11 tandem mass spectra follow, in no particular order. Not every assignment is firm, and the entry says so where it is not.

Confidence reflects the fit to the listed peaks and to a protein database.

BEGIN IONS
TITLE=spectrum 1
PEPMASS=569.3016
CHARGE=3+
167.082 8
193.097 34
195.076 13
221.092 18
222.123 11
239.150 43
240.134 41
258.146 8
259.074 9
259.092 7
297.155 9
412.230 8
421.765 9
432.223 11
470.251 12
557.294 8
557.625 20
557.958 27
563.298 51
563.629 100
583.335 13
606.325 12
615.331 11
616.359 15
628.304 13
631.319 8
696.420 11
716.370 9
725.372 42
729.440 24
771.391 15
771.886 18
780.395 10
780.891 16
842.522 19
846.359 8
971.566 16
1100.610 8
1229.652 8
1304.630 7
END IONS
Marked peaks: y4 (616.359), y5 +I (729.440), y6 +I (842.522), y6^2 (421.765), y7 +E (971.566), y8 +E (1100.610), y9 +E (1229.652), y9^2 (615.331), y11^2 +GY (725.372), b12^2 (780.395), y9-H2O^2 (606.325), y11-H2O^2 (716.370), b2-H2O (239.150), b2-NH3 (240.134), b3-NH3 (297.155), b7-H2O (846.359), b12-H2O^2 (771.391), b12-NH3^2 (771.886), precursor-H2O^3 (563.298), precursor-NH3^3 (563.629), internal GY-CO (193.097), internal GY (221.092), internal EE (259.092), internal H[Carbamidomethyl]FK (470.251), internal IH[Carbamidomethyl]FK (583.335), b12^2 13C (780.891)
Sequences that fit: {"QKGYEEEIIH[Carbamidomethyl]FKK": 0.40, "QKGYEEEIIHFK[Carbamidomethyl]K": 0.35}

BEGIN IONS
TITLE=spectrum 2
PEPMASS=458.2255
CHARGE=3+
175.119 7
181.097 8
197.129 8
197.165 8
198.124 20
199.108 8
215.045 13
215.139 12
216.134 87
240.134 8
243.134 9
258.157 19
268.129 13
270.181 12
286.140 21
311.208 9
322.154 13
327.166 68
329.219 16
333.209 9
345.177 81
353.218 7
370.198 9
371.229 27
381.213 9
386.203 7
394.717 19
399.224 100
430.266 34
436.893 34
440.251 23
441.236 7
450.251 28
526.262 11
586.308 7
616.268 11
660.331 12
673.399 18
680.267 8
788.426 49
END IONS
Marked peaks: y1 +R (175.119), y2 +M[Oxidation] (322.154), y5 +NED (680.267), b8^2 (526.262), y2-CH4SO (258.157), y5-CH4SO (616.268), precursor-CH4SO^3 (436.893)
Sequences that fit: {"HK[Carbamidomethyl]EKINEDM[Oxidation]R": 0.10, "HKEK[Carbamidomethyl]INEDM[Oxidation]R": 0.10, "H[Carbamidomethyl]KEKINEDM[Oxidation]R": 0.10}

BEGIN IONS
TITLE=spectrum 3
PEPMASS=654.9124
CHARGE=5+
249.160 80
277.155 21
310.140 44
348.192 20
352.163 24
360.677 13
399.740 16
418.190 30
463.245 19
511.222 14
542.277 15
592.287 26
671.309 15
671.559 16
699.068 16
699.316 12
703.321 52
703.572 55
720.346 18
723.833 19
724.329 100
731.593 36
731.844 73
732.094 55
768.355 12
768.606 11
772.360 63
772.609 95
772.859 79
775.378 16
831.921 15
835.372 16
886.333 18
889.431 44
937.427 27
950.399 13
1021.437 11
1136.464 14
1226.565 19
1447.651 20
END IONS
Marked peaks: y3 +C[Carbamidomethyl]KR (463.245), y4 +E (592.287), y5 +Q (720.346), y5^2 (360.677), y6 +D (835.372), y6^2 (418.190), y7 +D (950.399), y8 +A (1021.437), y8^2 (511.222), y9 +N[Deamidated] (1136.464), y12 +PTL (1447.651), y12^2 (724.329), y23^3 (937.427), b3 +ALY (348.192), y5-NH3 (703.321), y5-NH3^2 (352.163)
Sequences that fit: {"ALYLQQRPEDETELHPTLN[Deamidated]ADDQEC[Carbamidomethyl]KR": 0.90}
Mods: deamidation on N19 and carbamidomethylation on C25; Molecular formula: C137H216N40O51S; Protein: Serine-protein kinase ATM (ATM, Q13315)

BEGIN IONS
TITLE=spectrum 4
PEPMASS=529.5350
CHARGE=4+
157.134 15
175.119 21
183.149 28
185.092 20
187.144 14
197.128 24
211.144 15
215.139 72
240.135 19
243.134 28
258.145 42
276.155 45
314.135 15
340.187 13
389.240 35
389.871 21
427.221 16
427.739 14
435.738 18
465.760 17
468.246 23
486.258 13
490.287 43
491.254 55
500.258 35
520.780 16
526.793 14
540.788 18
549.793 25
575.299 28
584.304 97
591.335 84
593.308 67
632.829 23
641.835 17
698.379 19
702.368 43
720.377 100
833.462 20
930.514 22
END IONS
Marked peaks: y2 +EK (276.155), y3 +L (389.240), y4 +T (490.287), y5 +T (591.335), y6 +E (720.377), y7 +L (833.462), y8 +P (930.514), y8^2 (465.760), b2 +EI (243.134), b4 +KD (486.258), b8^2 (500.258), b9^2 +V (549.793), b10^2 +S (593.308), b11^2 +P (641.835), b12^2 +L (698.379), y2-H2O (258.145), y6-H2O (702.368), b4-H2O (468.246), b7-H2O^2 (427.221), b8-H2O^2 (491.254), b9-H2O^2 (540.788), b10-H2O^2 (584.304), b11-H2O^2 (632.829), a2 (215.139), internal PL-CO (183.149), internal SP (185.092), internal PL (211.144), internal PLE (340.187)
Sequences that fit: {"EIKDAK[Carbamidomethyl]EQVSPLETTLEK": 0.60, "EIKDAKE[Carbamidomethyl]QVSPLETTLEK": 0.10}

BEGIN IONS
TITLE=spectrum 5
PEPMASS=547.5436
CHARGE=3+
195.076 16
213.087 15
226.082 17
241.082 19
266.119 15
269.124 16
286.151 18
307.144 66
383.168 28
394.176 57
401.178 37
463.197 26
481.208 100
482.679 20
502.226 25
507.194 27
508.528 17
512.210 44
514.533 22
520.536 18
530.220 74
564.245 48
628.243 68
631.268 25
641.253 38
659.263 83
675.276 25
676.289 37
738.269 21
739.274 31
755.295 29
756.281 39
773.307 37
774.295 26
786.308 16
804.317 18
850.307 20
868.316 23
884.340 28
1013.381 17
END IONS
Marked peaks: y2 +C[Carbamidomethyl]K (307.144), y3 +S (394.176), y4 +S (481.208), y5 +M[Oxidation] (628.243), y7 +Q[Ammonia-loss]E (868.316), b2 +ER (286.151), b3 +D (401.178), b4 +E (530.220), b5 +E (659.263), b6 +N (773.307), b7 +Q[Ammonia-loss] (884.340), b8 +E (1013.381), b8^2 (507.194), y4-H2O (463.197), y5-CH4SO (564.245), y6-H2O (739.274), y7-CH4SO (804.317), y7-H2O (850.307), y8-H2O^2 (482.679), b2-NH3 (269.124), b3-H2O (383.168), b4-H2O (512.210), b5-H2O (641.253), b6-H2O (755.295), a4 (502.226), a5 (631.268), internal Q[Ammonia-loss]E-CO (213.087), internal NQ[Ammonia-loss] (226.082), internal Q[Ammonia-loss]E (241.082)
Sequences that fit: {"ERDEENQ[Ammonia-loss]EM[Oxidation]SSC[Carbamidomethyl]K": 0.60, "ERDEEN[Ammonia-loss]QEM[Oxidation]SSC[Carbamidomethyl]K": 0.15}

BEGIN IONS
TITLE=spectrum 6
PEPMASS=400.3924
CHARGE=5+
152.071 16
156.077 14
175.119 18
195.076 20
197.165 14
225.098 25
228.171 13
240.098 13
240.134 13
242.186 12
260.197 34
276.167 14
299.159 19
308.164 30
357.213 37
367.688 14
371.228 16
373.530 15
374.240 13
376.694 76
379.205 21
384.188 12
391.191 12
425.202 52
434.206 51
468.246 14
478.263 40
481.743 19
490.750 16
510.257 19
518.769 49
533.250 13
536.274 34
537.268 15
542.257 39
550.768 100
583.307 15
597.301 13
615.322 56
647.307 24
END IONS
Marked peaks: y1 +R (175.119), y2 +T (276.167), y4 +TT (478.263), y5 +H (615.322), y5^2 (308.164), y6^2 +H (376.694), y7^2 +N[Deamidated] (434.206), y8^2 +L (490.750), b2 +KL (242.186), b3 +D (357.213), y5-H2O^2 (299.159), y6-H2O^2 (367.688), y7-H2O^2 (425.202), y8-H2O^2 (481.743), b4-NH3 (468.246)
Sequences that fit: {"KLDQEM[Oxidation]EQLN[Deamidated]HHTTTR": 0.98}
Mods: oxidation on M6 and deamidation on N10; Molecular formula: C81H132N26O31S; Protein: DNA repair protein RAD50 (RAD50, Q92878)

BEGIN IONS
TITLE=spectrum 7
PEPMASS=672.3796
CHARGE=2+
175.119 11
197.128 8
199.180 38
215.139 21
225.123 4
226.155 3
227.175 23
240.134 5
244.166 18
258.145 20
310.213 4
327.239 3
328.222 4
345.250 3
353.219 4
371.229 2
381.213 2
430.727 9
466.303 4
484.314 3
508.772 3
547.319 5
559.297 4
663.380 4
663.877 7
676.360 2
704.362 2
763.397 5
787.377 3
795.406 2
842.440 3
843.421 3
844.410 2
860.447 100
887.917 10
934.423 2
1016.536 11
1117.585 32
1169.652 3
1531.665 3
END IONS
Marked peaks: y1 +R (175.119), y5 (547.319), y6 +E (676.360), y7 +S (763.397), y8 +P (860.447), y8^2 (430.727), y9 +K[Formyl] (1016.536), y9^2 (508.772), y10 +T (1117.585), y10^2 (559.297), b2 +LI (227.175), b3 +T (328.222), b4 +K[Formyl] (484.314), y8-H2O (842.440), y8-NH3 (843.421), b3-H2O (310.213), b4-H2O (466.303), a2 (199.180), precursor-H2O^2 (663.380), internal IT-H2O (197.128), internal IT (215.139), internal TK[Formyl]-H2O (240.134), internal TK[Formyl] (258.145), internal ITK[Formyl]-H2O (353.219), internal ITK[Formyl] (371.229)
Sequences that fit: {"LITK[Formyl]PSEGTTLR": 0.90}
Mods: formylation on K4; Molecular formula: C58H102N16O20; Protein: Double-strand break repair protein MRE11 (MRE11, P49959)

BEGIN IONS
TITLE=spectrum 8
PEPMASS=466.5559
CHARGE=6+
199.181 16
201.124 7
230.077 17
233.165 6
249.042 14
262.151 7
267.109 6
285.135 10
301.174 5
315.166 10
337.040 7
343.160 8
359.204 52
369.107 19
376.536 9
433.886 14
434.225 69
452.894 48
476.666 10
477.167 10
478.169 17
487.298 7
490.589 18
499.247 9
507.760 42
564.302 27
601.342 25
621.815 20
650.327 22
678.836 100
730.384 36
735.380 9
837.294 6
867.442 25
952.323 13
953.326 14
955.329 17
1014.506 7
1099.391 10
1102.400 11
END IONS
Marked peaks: y2 +SR (262.151), y3 +P (359.204), y4 +K (487.298), y5 +N (601.342), y5^2 (301.174), y6 +E (730.384), y7 +H (867.442), y7^2 (434.225), y8 +F (1014.506), y8^2 (507.760), y9^2 +L (564.302), y9^3 (376.536), y10^2 +D (621.815), y11^2 +G (650.327), y11^3 (433.886), y12^2 +G (678.836), y12^3 (452.894), y13^2 +L (735.380), y13^3 (490.589), b7 (837.294), b8 +D (952.323), b9 +F (1099.391), y8-NH3^2 (499.247), internal GGD (230.077), internal HE (267.109), internal FH (285.135), internal NEV (343.160), b8 13C (953.326)
Sequences that fit: {"LAQENEVDFILLGGDLFHENKPSR with an iron(III) ion in place of three protons (+52.911 Da); the site is not settled": 0.90}
Protein: Double-strand break repair protein MRE11 (MRE11, P49959)

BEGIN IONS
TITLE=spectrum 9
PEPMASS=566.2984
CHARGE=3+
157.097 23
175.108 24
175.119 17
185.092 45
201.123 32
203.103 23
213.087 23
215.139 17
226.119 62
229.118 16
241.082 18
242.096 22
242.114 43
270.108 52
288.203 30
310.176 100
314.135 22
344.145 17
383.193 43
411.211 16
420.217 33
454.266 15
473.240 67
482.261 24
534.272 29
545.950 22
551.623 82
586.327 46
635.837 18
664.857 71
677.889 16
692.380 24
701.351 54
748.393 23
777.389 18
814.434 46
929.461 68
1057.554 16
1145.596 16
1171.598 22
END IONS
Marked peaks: y2 +YK (310.176), y3 +Y (473.240), y4 +I (586.327), y5 +D (701.351), y6 +L (814.434), y7 +D (929.461), y8 +K (1057.554), y9 +N (1171.598), y10^2 +V (635.837), y11^2 +L (692.380), b2 +TT (203.103), b3 +E[Dehydrated] (314.135), b2-H2O (185.092), a2 (175.108), internal DL-CO (201.123), internal TE[Dehydrated] (213.087), internal DL (229.118), internal DLD (344.145)
Sequences that fit: {"TTE[Dehydrated]LVNKDLDIYYK": 0.60, "TT[Dehydrated]ELVNKDLDIYYK": 0.15, "T[Dehydrated]TELVNKDLDIYYK": 0.15}
Protein: DNA repair protein RAD50 (RAD50, Q92878)

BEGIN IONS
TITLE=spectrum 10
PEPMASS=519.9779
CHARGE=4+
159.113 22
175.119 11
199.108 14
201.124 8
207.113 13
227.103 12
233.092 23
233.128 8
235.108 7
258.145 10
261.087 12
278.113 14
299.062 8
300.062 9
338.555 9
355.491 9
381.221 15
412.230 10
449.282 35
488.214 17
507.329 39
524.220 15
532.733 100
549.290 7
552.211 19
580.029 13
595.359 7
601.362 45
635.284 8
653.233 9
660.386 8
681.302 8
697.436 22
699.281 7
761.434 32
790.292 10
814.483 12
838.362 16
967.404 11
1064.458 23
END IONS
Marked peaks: y3 +HQK (412.230), y4 +H (549.290), y6 +C[Carbamidomethyl]E (838.362), y7 +E (967.404), y8 +P (1064.458), y8^2 (532.733), y8^3 (355.491), b5 (552.211), b6 +F (699.281), y2-NH3 (258.145), y8-NH3^2 (524.220), y11-NH3^2 (681.302), b5-CH4SO (488.214), b6-CH4SO (635.284), internal PEC[Carbamidomethyl]EH (653.233), internal PEC[Carbamidomethyl]EHH (790.292)
Sequences that fit: {"AAM[Oxidation]N[Deamidated]FFQSVPEC[Carbamidomethyl]EHHQK": 0.85}
Mods: oxidation on M3, deamidation on N4 and carbamidomethylation on C12; Molecular formula: C89H129N25O29S2; Protein: Serine-protein kinase ATM (ATM, Q13315)

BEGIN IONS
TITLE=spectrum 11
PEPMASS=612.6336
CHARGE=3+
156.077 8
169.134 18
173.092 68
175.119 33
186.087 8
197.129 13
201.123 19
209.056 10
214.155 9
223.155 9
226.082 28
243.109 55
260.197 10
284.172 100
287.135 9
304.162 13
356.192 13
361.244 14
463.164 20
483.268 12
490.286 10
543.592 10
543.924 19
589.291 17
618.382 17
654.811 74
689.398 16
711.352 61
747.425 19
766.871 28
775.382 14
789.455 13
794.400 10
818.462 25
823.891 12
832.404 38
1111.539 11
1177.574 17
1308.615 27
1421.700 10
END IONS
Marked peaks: y2 +LK (260.197), y3 +T (361.244), y4 +E (490.286), y5 +K (618.382), y6 +E (747.425), y7 +A (818.462), y8^2 +F (483.268), y10 +N[Ammonia-loss]D (1177.574), y10^2 (589.291), y11 +M (1308.615), y11^2 (654.811), y12 +L (1421.700), y12^2 (711.352), y13^2 +Q (775.382), y14^2 +N (832.404), b2 +TA (173.092), b3 +N (287.135), y13-NH3^2 (766.871), y14-NH3^2 (823.891), internal AN (186.087), internal NQ (243.109), internal NQL (356.192)
Sequences that fit: {"TANQLMN[Ammonia-loss]DFAEKETLK": 0.75}

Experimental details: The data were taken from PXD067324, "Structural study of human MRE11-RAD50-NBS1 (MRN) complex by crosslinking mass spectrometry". The material is from Homo sapiens. Crosslinking mass spectrometry of purified recombinant human MRE11-RAD50-NBS1 (MRN) complex bound to DNA in the presence of ATM, to support cryo-EM structural models of DNA end sensing. One crosslinked gel sample was injected twice with two stepped collision energy settings. MRN (Expi293F) with 80 bp dsDNA, ATP and ATM crosslinked with BS3, SDS-PAGE, in-gel trypsin digestion, C18 StageTips; EASY-nLC 1200 55 cm C18 column, Orbitrap Exploris 480 DDA top10, stepped HCD; xiSEARCH crosslink search. Proteins were digested with trypsin. Data acquired on Orbitrap Exploris 480. These are deconvoluted peaks, so an ion of higher charge, the precursor included, can appear at its 1+ m/z.